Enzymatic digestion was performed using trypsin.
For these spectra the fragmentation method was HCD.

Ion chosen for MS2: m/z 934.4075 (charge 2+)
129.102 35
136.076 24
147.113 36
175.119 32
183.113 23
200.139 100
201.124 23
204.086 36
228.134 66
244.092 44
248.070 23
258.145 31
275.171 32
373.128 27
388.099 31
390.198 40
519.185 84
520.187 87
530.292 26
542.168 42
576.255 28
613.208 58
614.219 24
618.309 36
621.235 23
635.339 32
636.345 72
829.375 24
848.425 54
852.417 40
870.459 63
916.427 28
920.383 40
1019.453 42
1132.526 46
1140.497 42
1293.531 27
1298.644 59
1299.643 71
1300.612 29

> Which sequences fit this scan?
1) NINEEQC(+57.02)QSFDIDQK (secure)

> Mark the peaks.
y(1)-H2O at 129.102; y(1) at 147.113; a(2) at 200.139; b(2) at 228.134; y(2)-NH3 at 258.145; y(2) at 275.171; y(3) at 390.198; y(5) at 618.309; y(7) at 852.417; y(9) at 1140.497

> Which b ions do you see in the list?
b2.